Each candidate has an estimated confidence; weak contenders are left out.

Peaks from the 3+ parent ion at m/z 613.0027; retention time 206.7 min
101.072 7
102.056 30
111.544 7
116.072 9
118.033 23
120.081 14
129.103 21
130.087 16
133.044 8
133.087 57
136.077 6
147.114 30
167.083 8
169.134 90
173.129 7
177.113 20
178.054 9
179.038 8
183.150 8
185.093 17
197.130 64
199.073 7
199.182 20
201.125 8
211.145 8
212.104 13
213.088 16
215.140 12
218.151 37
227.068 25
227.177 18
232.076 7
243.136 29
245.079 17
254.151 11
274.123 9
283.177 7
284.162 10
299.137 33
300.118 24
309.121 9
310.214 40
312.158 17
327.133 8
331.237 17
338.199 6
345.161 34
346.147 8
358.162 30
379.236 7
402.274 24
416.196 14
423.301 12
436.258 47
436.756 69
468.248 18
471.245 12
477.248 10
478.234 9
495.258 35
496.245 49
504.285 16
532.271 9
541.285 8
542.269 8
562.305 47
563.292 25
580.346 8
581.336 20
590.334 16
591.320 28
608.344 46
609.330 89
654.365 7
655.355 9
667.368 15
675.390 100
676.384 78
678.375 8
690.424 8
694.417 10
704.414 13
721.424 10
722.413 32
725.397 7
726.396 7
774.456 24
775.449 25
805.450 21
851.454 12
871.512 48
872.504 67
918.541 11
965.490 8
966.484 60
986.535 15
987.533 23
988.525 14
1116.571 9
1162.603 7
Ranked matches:
- PN(deam)SPVLLEDPVLC(cam)ALAK	almost certain, 99%
Chemical formula: C82H137N19O26S
Monoisotopic mass: 1835.9703 Da
Precursor mass error: +8.7 ppm
Intensity explained: 48%
Neutral mass: 1835.986 Da
Order taken from the database: P1-N2, P4-V5
Interpreted peaks: 147.114 (y1), 218.151 (y2), 331.237 (y3), 402.274 (y4), 562.305 (y5), 675.390 (y6), 338.199 (y6^2+), 774.456 (y7), 871.512 (y8), 436.258 (y8^2+), 986.535 (y9), 213.088 (b2), 300.118 (b3), 496.245 (b5), 609.330 (b6), 722.413 (b7), 851.454 (b8), 966.484 (b9), 1162.603 (b11), 129.103 (y1-H2O), 130.087 (y1-NH3), 201.125 (y2-NH3), 478.234 (b5-H2O), 591.320 (b6-H2O), 185.093 (a2), 468.248 (a5), 581.336 (a6), 694.417 (a7), 284.162 (internal SPV), 310.214 (internal PVL), 312.158 (internal DPV), 345.161 (internal LC(cam)A), 358.162 (internal LED), 416.196 (internal C(cam)ALA), 423.301 (internal PVLL), 471.245 (internal LLED), 541.285 (internal PVLC(cam)A), 654.365 (internal PVLC(cam)AL), 667.368 (internal PVLLED), 102.056 (imm. E), 133.044 (imm. C(cam))

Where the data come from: Taxonomy: Homo sapiens. Proteins analysed by LC-MS/MS on a Q Exactive. Sample details: method: Q Exactive, LC-MS/MS. The fragments were produced by HCD.